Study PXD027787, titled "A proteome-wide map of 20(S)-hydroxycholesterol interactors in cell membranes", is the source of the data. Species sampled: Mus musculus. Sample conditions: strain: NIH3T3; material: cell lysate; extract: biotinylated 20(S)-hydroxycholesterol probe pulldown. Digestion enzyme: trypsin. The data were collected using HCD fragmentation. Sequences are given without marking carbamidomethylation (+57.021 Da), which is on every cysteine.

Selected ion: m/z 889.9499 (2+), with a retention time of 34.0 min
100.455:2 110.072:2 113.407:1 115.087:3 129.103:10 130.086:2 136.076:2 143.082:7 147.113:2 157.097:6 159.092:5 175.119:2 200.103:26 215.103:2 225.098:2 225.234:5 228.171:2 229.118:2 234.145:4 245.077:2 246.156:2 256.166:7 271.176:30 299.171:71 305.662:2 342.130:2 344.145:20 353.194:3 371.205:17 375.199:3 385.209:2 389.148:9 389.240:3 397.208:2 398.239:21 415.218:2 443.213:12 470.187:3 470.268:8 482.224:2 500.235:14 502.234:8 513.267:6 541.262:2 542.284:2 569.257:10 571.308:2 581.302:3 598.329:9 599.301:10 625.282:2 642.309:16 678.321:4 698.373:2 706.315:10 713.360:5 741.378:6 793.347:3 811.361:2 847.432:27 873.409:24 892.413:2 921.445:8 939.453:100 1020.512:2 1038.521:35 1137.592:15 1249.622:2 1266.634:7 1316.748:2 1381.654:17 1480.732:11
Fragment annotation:
immonium H: 110.072
a1: 115.087
y1-H2O: 129.103
y1-NH3: 130.086
b1: 143.082
y1: 147.113
int GV: 157.097
b2: 200.103
int VD: 215.103
int HS: 225.098
int EV: 229.118
y2: 234.145
int DE: 245.077
int GVV: 256.166
a3: 271.176
b3: 299.171
int PED: 342.130
int VDE: 344.145
y3-H2O: 353.194
y3: 371.205
b4: 398.239
int VVDE: 443.213
int PEDQ: 470.187
y4: 470.268
b5: 513.267
int PEDQV: 569.257
y5-NH3: 581.302
y5: 598.329
b6: 642.309
int PEDQVH: 706.315
y6: 713.360
b7: 741.378
y8-H2O: 921.445
y8: 939.453
y9-H2O: 1020.512
y9: 1038.521
y10: 1137.592
y11: 1266.634
y12: 1381.654
y13: 1480.732
Sequence: [Carbamyl]-VGVVDEVVPEDQVHSK (prob. 90%)
PTMs: carbamylation on the N-terminus
Explained intensity: 78%
Backbone bonds with an ion: 14 of 15
From protein: Enoyl-CoA delta isomerase 1, mitochondrial (Eci1, P42125)
Neutral mass: 1777.885 Da